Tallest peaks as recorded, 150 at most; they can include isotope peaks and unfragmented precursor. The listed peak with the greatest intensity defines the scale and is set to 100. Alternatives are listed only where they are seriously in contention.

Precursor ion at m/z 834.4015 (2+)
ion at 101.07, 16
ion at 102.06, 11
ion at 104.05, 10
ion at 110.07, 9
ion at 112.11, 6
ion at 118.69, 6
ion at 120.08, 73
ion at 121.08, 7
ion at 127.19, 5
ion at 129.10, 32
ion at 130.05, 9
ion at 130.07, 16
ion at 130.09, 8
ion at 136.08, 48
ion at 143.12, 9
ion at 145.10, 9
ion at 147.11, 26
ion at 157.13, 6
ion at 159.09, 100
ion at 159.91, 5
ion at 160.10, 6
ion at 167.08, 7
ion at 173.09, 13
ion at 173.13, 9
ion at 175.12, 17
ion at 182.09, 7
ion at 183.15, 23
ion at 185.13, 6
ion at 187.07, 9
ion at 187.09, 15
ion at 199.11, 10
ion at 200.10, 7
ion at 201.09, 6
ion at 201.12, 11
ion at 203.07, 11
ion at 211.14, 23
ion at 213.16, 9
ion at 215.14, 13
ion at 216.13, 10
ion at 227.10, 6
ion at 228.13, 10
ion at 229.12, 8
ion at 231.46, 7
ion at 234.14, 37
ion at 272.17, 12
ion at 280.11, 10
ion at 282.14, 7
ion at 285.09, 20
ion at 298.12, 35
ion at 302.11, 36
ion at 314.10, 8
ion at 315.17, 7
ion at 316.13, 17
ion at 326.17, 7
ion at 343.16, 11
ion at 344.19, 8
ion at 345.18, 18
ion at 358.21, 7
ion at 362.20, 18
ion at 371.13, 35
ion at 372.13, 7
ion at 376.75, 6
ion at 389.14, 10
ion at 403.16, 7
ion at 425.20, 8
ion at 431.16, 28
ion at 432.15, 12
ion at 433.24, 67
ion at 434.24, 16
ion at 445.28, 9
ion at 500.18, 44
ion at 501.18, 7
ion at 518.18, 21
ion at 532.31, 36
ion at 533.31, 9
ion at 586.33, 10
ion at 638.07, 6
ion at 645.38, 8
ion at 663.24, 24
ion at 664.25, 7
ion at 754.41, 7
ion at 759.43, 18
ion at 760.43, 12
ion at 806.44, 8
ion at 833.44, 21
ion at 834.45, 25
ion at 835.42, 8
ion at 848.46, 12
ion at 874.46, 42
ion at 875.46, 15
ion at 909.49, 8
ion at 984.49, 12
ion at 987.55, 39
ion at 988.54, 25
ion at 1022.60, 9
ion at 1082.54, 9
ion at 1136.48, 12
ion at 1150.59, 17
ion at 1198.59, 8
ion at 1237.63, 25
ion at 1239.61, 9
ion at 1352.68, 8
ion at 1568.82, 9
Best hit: [Acetyl]-SWDSYVDNLIAQSK
Estimated probability: 99%
Mods: acetylation on the N-terminus; Chemical formula: C74H110N18O26; Theoretical neutral mass: 1666.7839 Da; Share of listed intensity explained: 52%; Backbone bonds with an ion: 9 of 13; Stretches of unproven order: V6-I10
Peak labels: 101.07 Q immonium, 102.06 a(1), 129.10 y(1)-H2O, 130.05 b(1), 130.09 y(1)-NH3, 136.08 Y immonium, 147.11 y(1), 157.13 IA-CO internal, 159.09 W immonium, 160.10 W immonium isotope, 185.13 IA internal, 200.10 AQ internal, 203.07 DS internal, 216.13 y(2)-H2O, 228.13 NL internal, 234.14 y(2), 298.12 b(2)-H2O, 302.11 WD internal, 316.13 b(2), 343.16 DNL internal, 344.19 y(3)-H2O, 345.18 y(3)-NH3, 362.20 y(3), 371.13 WDS-H2O internal, 389.14 WDS internal, 403.16 a(3), 431.16 b(3), 433.24 y(4), 434.24 y(4) isotope, 500.18 b(4)-H2O, 501.18 b(4)-H2O isotope, 518.18 b(4), 663.24 b(5)-H2O, 987.55 y(9), 988.54 y(9) isotope, 1150.59 y(10), 1237.63 y(11), 1352.68 y(12)

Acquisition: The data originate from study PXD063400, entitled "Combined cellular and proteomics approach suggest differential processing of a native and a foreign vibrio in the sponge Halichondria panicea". Sample details: organism: Halichondria panicea; material: dissociated sponge cells. Proteins were cut into peptides with trypsin. MS/MS on Q Exactive Plus, fragmentation by HCD.